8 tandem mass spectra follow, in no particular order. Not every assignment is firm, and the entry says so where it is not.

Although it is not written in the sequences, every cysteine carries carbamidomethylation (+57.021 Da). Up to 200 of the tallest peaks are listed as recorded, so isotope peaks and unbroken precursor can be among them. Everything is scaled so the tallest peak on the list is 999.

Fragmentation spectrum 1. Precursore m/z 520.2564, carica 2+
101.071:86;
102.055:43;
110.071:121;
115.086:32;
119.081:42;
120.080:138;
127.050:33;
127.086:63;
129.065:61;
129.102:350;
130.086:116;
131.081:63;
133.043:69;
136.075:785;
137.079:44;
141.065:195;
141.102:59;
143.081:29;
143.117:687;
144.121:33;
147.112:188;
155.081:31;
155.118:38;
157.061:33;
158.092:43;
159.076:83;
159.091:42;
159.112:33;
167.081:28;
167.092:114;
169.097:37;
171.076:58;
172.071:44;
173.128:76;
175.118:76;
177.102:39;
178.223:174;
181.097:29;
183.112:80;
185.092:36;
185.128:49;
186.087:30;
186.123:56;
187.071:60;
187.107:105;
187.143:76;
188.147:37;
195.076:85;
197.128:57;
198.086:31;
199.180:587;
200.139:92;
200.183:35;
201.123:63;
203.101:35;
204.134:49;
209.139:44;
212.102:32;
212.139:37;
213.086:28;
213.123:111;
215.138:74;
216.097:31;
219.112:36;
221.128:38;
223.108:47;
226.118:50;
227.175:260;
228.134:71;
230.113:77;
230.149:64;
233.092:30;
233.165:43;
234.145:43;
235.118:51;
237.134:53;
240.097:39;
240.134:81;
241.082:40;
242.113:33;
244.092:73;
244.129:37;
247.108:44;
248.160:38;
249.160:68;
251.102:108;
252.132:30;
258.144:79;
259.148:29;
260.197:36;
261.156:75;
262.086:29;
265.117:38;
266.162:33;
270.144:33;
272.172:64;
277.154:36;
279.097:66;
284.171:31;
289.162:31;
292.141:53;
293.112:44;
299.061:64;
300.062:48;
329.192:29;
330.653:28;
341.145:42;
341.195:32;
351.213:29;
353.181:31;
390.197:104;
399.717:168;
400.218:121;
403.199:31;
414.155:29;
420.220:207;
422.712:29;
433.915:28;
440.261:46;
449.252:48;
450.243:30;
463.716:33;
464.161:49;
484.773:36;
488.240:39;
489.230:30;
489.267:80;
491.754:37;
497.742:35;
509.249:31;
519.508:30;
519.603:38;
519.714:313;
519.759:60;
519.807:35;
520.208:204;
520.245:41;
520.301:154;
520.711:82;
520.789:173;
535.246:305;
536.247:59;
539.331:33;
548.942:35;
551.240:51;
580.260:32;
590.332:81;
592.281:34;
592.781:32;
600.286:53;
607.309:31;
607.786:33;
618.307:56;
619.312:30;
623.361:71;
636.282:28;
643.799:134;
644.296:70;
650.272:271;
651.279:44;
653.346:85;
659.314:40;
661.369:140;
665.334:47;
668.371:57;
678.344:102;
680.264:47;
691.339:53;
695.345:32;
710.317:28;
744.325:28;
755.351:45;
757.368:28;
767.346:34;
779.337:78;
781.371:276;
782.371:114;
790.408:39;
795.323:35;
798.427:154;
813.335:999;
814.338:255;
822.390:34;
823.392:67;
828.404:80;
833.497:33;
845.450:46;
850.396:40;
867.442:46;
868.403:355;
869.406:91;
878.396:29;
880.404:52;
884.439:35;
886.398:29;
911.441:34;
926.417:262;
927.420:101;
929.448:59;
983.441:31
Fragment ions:
* 136.075 = Y immonium
* 137.079 = Y immonium isotope
* 158.092 = y1-NH3
* 175.118 = y1
* 199.180 = a2
* 200.183 = a2 isotope
* 227.175 = b2
* 420.220 = y4
* 463.716 = y8++
* 535.246 = y5
* 536.247 = y5 isotope
* 650.272 = y6
* 651.279 = y6 isotope
* 795.323 = y7-H2O
* 813.335 = y7
* 814.338 = y7 isotope
* 926.417 = y8
* 927.420 = y8 isotope
Sequences that fit:
  ILYDN(deam)GSTR [secure]
Matched intensity: 27% | Bonds covered: 6 of 8 | Order not fixed by the main ion series: G6-T8

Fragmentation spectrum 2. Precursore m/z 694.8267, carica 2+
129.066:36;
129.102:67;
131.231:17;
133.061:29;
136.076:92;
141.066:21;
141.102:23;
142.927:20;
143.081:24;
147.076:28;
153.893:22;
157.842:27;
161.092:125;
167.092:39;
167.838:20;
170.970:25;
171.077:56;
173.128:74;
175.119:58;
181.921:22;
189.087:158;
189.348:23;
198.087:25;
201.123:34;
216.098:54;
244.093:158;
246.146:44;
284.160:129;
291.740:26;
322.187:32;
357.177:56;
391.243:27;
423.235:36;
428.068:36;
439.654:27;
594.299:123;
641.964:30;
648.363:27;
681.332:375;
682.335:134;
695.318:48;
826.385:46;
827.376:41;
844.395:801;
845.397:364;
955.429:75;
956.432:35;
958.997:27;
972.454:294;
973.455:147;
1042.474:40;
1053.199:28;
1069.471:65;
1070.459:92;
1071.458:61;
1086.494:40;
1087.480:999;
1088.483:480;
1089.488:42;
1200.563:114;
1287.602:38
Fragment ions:
* 136.076 = Y immonium
* 161.092 = a2
* 171.077 = b2-H2O
* 173.128 = int SI-CO
* 175.119 = y1
* 189.087 = b2
* 198.087 = int NT-H2O
* 201.123 = int SI
* 216.098 = int NT
* 244.093 = int N(deam)Q
* 284.160 = b3-H2O
* 322.187 = y2
* 357.177 = int IN(deam)Q
* 423.235 = y3
* 594.299 = y5
* 681.332 = y6
* 682.335 = y6 isotope
* 826.385 = y7-H2O
* 827.376 = y7-NH3
* 844.395 = y7
* 845.397 = y7 isotope
* 955.429 = y8-NH3
* 956.432 = y8-NH3 isotope
* 972.454 = y8
* 973.455 = y8 isotope
* 1069.471 = y9-H2O
* 1070.459 = y9-NH3
* 1071.458 = y9-NH3 isotope
* 1087.480 = y9
* 1088.483 = y9 isotope
* 1089.488 = y9 2nd isotope
* 1200.563 = y10
* 1287.602 = y11
Sequences that fit:
  TSIN(deam)QYSGNTFR [secure]
Matched intensity: 87% | Bonds covered: 10 of 11 | Order not fixed by the main ion series: G8-N9

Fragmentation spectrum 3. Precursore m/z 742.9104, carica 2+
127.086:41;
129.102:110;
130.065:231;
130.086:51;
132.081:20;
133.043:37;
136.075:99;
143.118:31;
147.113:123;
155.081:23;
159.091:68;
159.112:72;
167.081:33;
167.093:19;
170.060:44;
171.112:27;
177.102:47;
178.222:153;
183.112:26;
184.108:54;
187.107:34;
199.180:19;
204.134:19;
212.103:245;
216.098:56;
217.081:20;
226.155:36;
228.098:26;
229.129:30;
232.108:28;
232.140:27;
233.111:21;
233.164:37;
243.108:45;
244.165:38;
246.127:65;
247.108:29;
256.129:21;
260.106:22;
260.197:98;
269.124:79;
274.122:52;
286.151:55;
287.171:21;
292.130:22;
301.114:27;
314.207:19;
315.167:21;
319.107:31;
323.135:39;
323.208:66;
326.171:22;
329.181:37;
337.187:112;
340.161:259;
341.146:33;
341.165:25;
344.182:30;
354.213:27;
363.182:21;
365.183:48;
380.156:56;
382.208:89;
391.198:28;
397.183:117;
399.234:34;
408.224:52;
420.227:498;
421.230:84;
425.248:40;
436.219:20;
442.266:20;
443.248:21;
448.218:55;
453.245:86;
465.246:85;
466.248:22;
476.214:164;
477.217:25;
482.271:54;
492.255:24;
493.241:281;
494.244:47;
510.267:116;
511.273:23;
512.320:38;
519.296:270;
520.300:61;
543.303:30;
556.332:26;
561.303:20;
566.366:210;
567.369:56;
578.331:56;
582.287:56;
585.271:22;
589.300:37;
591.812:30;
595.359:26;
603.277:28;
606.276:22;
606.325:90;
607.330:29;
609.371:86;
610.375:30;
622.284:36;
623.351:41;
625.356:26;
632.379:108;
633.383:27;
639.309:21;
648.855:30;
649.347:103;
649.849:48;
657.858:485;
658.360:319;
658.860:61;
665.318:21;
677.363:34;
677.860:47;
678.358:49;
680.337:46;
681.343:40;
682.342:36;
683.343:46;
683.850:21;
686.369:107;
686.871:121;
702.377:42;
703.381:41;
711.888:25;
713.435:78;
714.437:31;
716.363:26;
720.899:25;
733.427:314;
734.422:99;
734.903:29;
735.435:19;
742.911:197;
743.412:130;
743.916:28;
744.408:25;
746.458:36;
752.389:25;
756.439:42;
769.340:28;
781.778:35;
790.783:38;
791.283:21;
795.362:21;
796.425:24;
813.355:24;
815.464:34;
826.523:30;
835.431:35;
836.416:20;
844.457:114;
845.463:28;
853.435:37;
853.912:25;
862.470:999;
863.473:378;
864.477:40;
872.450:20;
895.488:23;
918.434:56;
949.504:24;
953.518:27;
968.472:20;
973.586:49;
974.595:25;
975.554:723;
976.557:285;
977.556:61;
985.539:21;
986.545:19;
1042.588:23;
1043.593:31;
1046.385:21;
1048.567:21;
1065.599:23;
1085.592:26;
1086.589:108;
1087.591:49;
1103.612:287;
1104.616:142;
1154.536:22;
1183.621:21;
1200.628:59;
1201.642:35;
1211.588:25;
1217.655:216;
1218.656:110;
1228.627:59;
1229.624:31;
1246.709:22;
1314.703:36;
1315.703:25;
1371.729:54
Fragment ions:
* 127.086 = int GP-CO
* 129.102 = y1-H2O
* 130.086 = y1-NH3
* 133.043 = C(cam) immonium
* 143.118 = a2
* 147.113 = y1
* 155.081 = int GP
* 171.112 = b2
* 184.108 = int PN-CO
* 212.103 = int PN
* 232.108 = int VC-CO
* 243.108 = int NQ
* 246.127 = int CI-CO
* 260.106 = int VC
* 260.197 = y2
* 269.124 = int GPN
* 274.122 = int CI
* 314.207 = int TLV
* 326.171 = int IET-H2O
* 340.161 = int PNQ
* 341.165 = int PNQ isotope
* 344.182 = int IET
* 354.213 = a4
* 365.183 = b4-NH3
* 382.208 = b4
* 397.183 = int GPNQ
* 420.227 = y3
* 421.230 = y3 isotope
* 443.248 = int ETLV
* 453.245 = int PNQI
* 482.271 = a5
* 492.255 = b5-H2O
* 493.241 = b5-NH3
* 494.244 = b5-NH3 isotope
* 510.267 = b5
* 511.273 = b5 isotope
* 519.296 = y4
* 520.300 = y4 isotope
* 543.303 = y9-H2O++
* 582.287 = int PNQIE
* 595.359 = a6
* 606.325 = b6-NH3
* 607.330 = b6-NH3 isotope
* 623.351 = b6
* 632.379 = y5
* 633.383 = y5 isotope
* 648.855 = y11-H2O++
* 649.347 = y11-NH3++
* 649.849 = y11-NH3++ isotope
* 657.858 = y11++
* 658.360 = y11++ isotope
* 658.860 = y11++ 2nd isotope
* 677.363 = y12-H2O++
* 677.860 = y12-NH3++
* 678.358 = y12-NH3++ isotope
* 683.343 = int PNQIET
* 686.369 = y12++
* 686.871 = y12++ isotope
* 733.427 = y6
* 734.422 = y6 isotope
* 735.435 = y6 2nd isotope
* 742.911 = prec++
* 743.412 = prec++ isotope
* 743.916 = prec++ 2nd isotope
* 744.408 = prec++ 3rd isotope
* 752.389 = b7
* 835.431 = b8-H2O
* 836.416 = b8-NH3
* 844.457 = y7-H2O
* 845.463 = y7-H2O isotope
* 853.435 = b8
* 862.470 = y7
* 863.473 = y7 isotope
* 864.477 = y7 2nd isotope
* 949.504 = b9-NH3
* 975.554 = y8
* 976.557 = y8 isotope
* 977.556 = y8 2nd isotope
* 1048.567 = b10-NH3
* 1065.599 = b10
* 1085.592 = y9-H2O
* 1086.589 = y9-NH3
* 1087.591 = y9-NH3 isotope
* 1103.612 = y9
* 1104.616 = y9 isotope
* 1200.628 = y10-NH3
* 1201.642 = y10-NH3 isotope
* 1217.655 = y10
* 1218.656 = y10 isotope
* 1314.703 = y11
* 1315.703 = y11 isotope
* 1371.729 = y12
Sequences that fit:
  LGPNQIETLVCIK [secure]
Matched intensity: 69% | Bonds covered: 12 of 12 | Order not fixed by the main ion series: none

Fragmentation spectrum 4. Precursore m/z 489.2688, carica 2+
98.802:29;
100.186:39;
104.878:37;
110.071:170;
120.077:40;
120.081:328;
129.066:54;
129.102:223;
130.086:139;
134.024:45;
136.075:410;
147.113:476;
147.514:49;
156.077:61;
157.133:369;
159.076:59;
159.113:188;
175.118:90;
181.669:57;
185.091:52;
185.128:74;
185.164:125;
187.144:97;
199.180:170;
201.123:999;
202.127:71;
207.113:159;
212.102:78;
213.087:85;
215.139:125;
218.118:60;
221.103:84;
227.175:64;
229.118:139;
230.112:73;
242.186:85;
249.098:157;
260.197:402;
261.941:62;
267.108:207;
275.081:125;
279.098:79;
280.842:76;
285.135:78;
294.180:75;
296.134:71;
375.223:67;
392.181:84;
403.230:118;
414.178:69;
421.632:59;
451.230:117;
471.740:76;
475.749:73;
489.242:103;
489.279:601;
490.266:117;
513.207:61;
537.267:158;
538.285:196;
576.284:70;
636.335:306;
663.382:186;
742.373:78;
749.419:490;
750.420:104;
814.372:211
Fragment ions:
* 120.081 = F immonium
* 129.102 = y1-H2O
* 130.086 = y1-NH3
* 147.113 = y1
* 201.123 = a2
* 202.127 = a2 isotope
* 229.118 = b2
* 242.186 = y2-H2O
* 260.197 = y2
* 375.223 = y3
* 636.335 = y5
* 749.419 = y6
* 750.420 = y6 isotope
Sequences that fit:
  N(deam)ILFNN(deam)LK [probable]
Matched intensity: 38% | Bonds covered: 5 of 7 | Order not fixed by the main ion series: N1-I2, F4-N5

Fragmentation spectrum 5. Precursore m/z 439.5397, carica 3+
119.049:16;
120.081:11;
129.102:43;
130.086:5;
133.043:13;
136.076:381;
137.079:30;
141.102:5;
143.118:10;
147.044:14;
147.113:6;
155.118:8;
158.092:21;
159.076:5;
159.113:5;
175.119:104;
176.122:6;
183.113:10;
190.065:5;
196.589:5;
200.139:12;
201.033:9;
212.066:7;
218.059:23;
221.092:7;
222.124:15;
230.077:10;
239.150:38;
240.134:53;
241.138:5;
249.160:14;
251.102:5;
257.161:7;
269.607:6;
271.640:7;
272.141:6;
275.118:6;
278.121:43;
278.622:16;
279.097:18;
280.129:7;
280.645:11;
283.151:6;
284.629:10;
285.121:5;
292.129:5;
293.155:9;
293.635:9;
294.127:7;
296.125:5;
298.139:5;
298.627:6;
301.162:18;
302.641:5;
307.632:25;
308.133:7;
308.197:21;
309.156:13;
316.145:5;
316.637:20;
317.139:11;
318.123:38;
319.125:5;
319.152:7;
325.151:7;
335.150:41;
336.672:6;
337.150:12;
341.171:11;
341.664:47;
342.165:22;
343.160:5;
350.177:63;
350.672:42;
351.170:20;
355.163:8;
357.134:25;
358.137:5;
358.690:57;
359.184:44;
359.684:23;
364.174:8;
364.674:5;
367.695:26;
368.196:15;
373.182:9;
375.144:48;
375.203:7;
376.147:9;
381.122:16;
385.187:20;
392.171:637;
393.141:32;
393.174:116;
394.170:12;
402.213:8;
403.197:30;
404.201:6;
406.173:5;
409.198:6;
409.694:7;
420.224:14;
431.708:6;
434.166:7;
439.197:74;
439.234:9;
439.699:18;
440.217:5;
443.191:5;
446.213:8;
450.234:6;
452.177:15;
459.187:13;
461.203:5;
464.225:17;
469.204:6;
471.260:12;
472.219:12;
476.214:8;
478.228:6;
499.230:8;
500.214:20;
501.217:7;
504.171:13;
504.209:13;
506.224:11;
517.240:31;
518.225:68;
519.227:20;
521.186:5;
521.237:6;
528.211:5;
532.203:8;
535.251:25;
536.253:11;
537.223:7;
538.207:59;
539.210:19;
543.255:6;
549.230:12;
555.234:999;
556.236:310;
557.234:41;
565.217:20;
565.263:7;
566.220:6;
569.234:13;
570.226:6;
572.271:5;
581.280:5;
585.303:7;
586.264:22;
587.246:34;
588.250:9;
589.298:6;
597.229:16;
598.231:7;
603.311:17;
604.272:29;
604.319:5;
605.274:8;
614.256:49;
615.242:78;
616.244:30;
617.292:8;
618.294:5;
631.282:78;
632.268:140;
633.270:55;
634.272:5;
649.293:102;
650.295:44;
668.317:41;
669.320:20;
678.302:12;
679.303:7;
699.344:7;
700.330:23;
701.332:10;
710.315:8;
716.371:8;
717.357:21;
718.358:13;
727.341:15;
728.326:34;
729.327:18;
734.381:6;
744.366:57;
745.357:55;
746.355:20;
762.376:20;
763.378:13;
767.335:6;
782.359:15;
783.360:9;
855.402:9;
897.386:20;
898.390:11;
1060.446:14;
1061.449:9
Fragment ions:
* 120.081 = b2-H2O++
* 133.043 = C(cam) immonium
* 136.076 = Y immonium
* 137.079 = Y immonium isotope
* 158.092 = y1-NH3
* 175.119 = y1
* 176.122 = y1 isotope
* 190.065 = int GC-CO
* 196.589 = y3++
* 218.059 = int GC
* 221.092 = int YG
* 230.077 = int DN
* 239.150 = b2-H2O
* 240.134 = b2-NH3
* 241.138 = b2-NH3 isotope
* 251.102 = int YD-CO
* 257.161 = b2
* 269.607 = y4-NH3++
* 278.121 = y4++
* 278.622 = y4++ isotope
* 279.097 = int YD
* 316.145 = b5-H2O++
* 316.637 = b5-NH3++
* 317.139 = y2-H2O
* 318.123 = y2-NH3
* 319.125 = y2-NH3 isotope
* 325.151 = b5++
* 335.150 = y2
* 343.160 = int DNI
* 373.182 = b6-NH3++
* 375.144 = y3-NH3
* 376.147 = y3-NH3 isotope
* 381.122 = int YGC
* 392.171 = y3
* 393.141 = int YDN
* 393.174 = y3 isotope
* 394.170 = y3 2nd isotope
* 402.213 = b3-H2O
* 403.197 = b3-NH3
* 404.201 = b3-NH3 isotope
* 420.224 = b3
* 506.224 = int YDNI
* 517.240 = b4-H2O
* 518.225 = b4-NH3
* 519.227 = b4-NH3 isotope
* 521.237 = int KYDN
* 535.251 = b4
* 536.253 = b4 isotope
* 537.223 = y4-H2O
* 538.207 = y4-NH3
* 539.210 = y4-NH3 isotope
* 555.234 = y4
* 556.236 = y4 isotope
* 557.234 = y4 2nd isotope
* 586.264 = y9-NH3++
* 631.282 = b5-H2O
* 632.268 = b5-NH3
* 633.270 = b5-NH3 isotope
* 634.272 = b5-NH3 2nd isotope
* 649.293 = b5
* 650.295 = b5 isotope
* 668.317 = y5
* 669.320 = y5 isotope
* 734.381 = a6
* 744.366 = b6-H2O
* 745.357 = b6-NH3
* 746.355 = b6-NH3 isotope
* 762.376 = b6
* 763.378 = b6 isotope
* 782.359 = y6
* 783.360 = y6 isotope
* 897.386 = y7
* 898.390 = y7 isotope
* 1060.446 = y8
* 1061.449 = y8 isotope
Sequences that fit:
  QKYDNIYGCR [secure]
Matched intensity: 71% | Bonds covered: 8 of 9 | Order not fixed by the main ion series: Q1-K2

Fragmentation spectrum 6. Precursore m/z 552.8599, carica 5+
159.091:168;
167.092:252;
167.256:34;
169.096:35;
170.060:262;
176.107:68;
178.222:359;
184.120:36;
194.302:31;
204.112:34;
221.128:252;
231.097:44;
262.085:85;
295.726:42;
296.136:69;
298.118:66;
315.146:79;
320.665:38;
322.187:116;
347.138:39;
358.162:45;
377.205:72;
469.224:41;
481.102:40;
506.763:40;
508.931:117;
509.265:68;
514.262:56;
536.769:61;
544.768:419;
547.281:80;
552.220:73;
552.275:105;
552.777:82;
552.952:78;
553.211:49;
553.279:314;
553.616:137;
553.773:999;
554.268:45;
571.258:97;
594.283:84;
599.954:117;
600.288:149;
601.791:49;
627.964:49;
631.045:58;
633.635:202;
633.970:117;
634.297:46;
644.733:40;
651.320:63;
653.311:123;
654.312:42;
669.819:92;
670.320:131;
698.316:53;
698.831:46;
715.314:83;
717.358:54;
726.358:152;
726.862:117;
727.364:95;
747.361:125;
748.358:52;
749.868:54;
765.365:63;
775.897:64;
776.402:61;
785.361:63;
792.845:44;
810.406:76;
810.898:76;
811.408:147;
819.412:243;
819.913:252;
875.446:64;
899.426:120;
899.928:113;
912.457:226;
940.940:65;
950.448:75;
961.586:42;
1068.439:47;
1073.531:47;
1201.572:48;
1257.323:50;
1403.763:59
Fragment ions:
* 159.091 = W immonium
* 298.118 = b2-NH3
* 315.146 = b2
* 347.138 = int CSV
* 377.205 = y3
* 514.262 = y4
* 536.769 = y9++
* 599.954 = y15+++
* 600.288 = y15+++ isotope
* 633.635 = y16+++
* 633.970 = y16+++ isotope
* 634.297 = y16+++ 2nd isotope
* 651.320 = y5
* 669.819 = y11++
* 670.320 = y11++ isotope
* 715.314 = b6
* 717.358 = y12-H2O++
* 726.358 = y12++
* 726.862 = y12++ isotope
* 727.364 = y12++ 2nd isotope
* 765.365 = y6
* 775.897 = y13++
* 776.402 = y13++ isotope
* 810.406 = y14-H2O++
* 810.898 = y14-H2O++ isotope
* 811.408 = y14-H2O++ 2nd isotope
* 819.412 = y14++
* 819.913 = y14++ isotope
* 899.426 = y15++
* 899.928 = y15++ isotope
* 940.940 = y16-H2O++
* 1201.572 = y10
Sequences that fit:
  WQQGNTFTCSVLHEGLHNHHTEK [secure]
Matched intensity: 35% | Bonds covered: 14 of 22 | Order not fixed by the main ion series: W1-Q2, Q3-T6, G15-H17, T21-K23

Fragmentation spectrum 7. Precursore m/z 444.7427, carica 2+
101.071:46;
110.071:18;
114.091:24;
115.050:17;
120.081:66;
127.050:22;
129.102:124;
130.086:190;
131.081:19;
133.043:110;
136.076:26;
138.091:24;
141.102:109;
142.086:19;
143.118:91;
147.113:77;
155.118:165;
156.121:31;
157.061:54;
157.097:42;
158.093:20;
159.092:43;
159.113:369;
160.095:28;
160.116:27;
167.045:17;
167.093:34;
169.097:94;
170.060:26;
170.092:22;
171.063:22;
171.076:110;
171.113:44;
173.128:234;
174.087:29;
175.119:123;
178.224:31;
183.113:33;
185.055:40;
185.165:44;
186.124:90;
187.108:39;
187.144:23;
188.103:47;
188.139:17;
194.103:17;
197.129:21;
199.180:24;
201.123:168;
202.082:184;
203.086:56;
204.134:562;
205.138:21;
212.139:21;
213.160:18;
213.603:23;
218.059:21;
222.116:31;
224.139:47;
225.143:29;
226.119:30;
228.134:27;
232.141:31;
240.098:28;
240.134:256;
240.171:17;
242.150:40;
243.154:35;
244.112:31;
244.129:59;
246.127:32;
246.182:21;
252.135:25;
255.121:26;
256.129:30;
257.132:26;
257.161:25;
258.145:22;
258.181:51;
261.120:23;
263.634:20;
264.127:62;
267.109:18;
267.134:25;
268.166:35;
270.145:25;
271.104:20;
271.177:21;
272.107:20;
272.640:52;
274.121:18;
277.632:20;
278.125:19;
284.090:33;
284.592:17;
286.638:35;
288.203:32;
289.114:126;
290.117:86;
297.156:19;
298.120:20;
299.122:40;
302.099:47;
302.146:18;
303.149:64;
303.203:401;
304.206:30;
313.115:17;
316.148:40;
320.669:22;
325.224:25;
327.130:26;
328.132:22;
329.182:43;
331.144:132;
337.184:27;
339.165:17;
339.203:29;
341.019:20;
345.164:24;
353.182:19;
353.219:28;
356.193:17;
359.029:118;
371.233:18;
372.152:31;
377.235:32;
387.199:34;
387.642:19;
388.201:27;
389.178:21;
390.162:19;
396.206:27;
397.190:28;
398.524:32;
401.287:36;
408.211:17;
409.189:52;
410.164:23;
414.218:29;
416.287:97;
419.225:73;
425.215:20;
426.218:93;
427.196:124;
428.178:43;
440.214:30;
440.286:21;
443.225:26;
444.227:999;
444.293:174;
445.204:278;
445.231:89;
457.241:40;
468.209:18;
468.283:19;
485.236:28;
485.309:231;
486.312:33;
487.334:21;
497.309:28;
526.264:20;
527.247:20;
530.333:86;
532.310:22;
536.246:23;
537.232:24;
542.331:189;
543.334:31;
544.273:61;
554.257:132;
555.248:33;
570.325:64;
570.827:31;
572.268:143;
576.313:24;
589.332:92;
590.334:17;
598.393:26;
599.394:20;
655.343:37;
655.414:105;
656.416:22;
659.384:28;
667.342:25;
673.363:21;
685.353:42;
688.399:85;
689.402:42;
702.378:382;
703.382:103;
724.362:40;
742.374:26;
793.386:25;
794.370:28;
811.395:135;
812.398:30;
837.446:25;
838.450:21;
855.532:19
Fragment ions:
* 129.102 = y1-H2O
* 130.086 = y1-NH3
* 147.113 = y1
* 186.124 = y2-H2O
* 187.108 = y2-NH3
* 204.134 = y2
* 205.138 = y2 isotope
* 416.287 = y4
* 530.333 = y5
* 544.273 = a6
* 554.257 = b6-H2O
* 570.325 = y6-NH3
* 572.268 = b6
* 667.342 = b7-H2O
* 685.353 = b7
* 688.399 = y7
* 689.402 = y7 isotope
* 724.362 = b8-H2O
* 742.374 = b8
Sequences that fit:
  AQ(deam)TGNVLGK [secure]
Matched intensity: 16% | Bonds covered: 6 of 8 | Order not fixed by the main ion series: A1-Q2, T3-G4

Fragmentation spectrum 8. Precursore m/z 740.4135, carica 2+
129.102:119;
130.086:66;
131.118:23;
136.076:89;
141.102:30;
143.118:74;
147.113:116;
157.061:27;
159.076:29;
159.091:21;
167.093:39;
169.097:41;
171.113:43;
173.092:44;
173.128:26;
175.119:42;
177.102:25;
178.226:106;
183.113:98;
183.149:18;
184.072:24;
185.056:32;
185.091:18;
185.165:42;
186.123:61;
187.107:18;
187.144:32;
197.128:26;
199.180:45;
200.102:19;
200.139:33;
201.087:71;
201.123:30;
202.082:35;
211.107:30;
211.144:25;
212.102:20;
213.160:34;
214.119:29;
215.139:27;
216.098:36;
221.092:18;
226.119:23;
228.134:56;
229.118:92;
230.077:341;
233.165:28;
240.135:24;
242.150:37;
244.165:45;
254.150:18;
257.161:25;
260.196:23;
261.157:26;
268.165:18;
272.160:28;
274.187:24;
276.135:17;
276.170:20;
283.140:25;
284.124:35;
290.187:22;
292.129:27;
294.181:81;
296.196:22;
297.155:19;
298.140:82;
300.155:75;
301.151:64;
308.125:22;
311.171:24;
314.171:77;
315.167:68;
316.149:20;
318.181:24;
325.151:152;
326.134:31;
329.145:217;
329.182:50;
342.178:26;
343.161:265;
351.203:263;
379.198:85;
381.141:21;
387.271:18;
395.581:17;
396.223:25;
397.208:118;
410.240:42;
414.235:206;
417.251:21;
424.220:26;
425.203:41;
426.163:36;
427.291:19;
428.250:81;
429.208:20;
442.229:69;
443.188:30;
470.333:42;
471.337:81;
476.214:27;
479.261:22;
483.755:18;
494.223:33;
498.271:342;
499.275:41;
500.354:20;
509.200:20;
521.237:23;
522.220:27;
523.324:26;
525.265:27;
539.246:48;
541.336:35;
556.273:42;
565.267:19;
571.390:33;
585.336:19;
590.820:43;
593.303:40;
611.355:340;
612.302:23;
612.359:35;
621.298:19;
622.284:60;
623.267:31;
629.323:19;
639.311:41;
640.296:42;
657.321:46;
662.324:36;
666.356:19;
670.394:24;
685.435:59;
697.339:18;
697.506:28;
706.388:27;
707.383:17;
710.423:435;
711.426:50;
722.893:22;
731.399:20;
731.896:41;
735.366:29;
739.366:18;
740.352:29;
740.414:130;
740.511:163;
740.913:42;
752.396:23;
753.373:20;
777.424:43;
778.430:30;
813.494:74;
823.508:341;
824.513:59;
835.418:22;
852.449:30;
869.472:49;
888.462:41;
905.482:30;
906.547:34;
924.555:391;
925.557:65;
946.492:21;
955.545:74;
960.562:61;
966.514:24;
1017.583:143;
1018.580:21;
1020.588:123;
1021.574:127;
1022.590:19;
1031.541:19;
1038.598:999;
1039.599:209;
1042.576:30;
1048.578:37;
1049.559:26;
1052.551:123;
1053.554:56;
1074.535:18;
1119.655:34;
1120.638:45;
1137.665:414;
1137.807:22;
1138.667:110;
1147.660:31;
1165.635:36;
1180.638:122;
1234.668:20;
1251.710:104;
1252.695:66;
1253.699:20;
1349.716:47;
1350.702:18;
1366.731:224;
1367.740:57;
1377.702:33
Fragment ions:
* 129.102 = y1-H2O
* 130.086 = y1-NH3
* 147.113 = y1
* 185.165 = int IV-CO
* 186.123 = int NV-CO
* 187.144 = int TI-CO
* 197.128 = int TI-H2O
* 201.123 = a2
* 202.082 = int N(deam)N-CO
* 211.107 = b2-H2O
* 213.160 = int IV
* 214.119 = int NV
* 215.139 = int TI
* 216.098 = int NT
* 229.118 = b2
* 230.077 = int N(deam)N
* 233.165 = int LF-CO
* 261.157 = int LF
* 276.170 = y2-H2O
* 294.181 = y2
* 311.171 = int NTI-H2O
* 315.167 = a3
* 318.181 = int LFG
* 325.151 = b3-H2O
* 326.134 = b3-NH3
* 329.145 = int N(deam)NV
* 329.182 = int NTI
* 343.161 = b3
* 351.203 = y3
* 414.235 = a4
* 417.251 = int VLFG
* 424.220 = b4-H2O
* 425.203 = b4-NH3
* 427.291 = int TIVL
* 428.250 = int VNTI
* 429.208 = int NVNT
* 442.229 = b4
* 443.188 = int N(deam)NVN
* 498.271 = y4
* 499.275 = y4 isotope
* 539.246 = b5-NH3
* 556.273 = b5
* 611.355 = y5
* 612.359 = y5 isotope
* 629.323 = a6
* 639.311 = b6-H2O
* 640.296 = b6-NH3
* 657.321 = b6
* 710.423 = y6
* 711.426 = y6 isotope
* 731.896 = prec-NH3++
* 740.414 = prec++
* 740.913 = prec++ isotope
* 752.396 = b7-H2O
* 753.373 = b7-NH3
* 823.508 = y7
* 824.513 = y7 isotope
* 852.449 = b8-NH3
* 869.472 = b8
* 906.547 = y8-H2O
* 924.555 = y8
* 925.557 = y8 isotope
* 1020.588 = y9-H2O
* 1021.574 = y9-NH3
* 1022.590 = y9-NH3 isotope
* 1038.598 = y9
* 1039.599 = y9 isotope
* 1119.655 = y10-H2O
* 1120.638 = y10-NH3
* 1137.665 = y10
* 1138.667 = y10 isotope
* 1251.710 = y11
* 1252.695 = y11 isotope
* 1253.699 = y11 2nd isotope
* 1349.716 = y12-NH3
* 1350.702 = y12-NH3 isotope
* 1366.731 = y12
* 1367.740 = y12 isotope
Sequences that fit:
  LN(deam)NVNTIVLFGFK [favoured]
  LNN(deam)VNTIVLFGFK [outside chance]
Same sequence; the site is what is uncertain.

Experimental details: The material is from Plasmodium berghei anka. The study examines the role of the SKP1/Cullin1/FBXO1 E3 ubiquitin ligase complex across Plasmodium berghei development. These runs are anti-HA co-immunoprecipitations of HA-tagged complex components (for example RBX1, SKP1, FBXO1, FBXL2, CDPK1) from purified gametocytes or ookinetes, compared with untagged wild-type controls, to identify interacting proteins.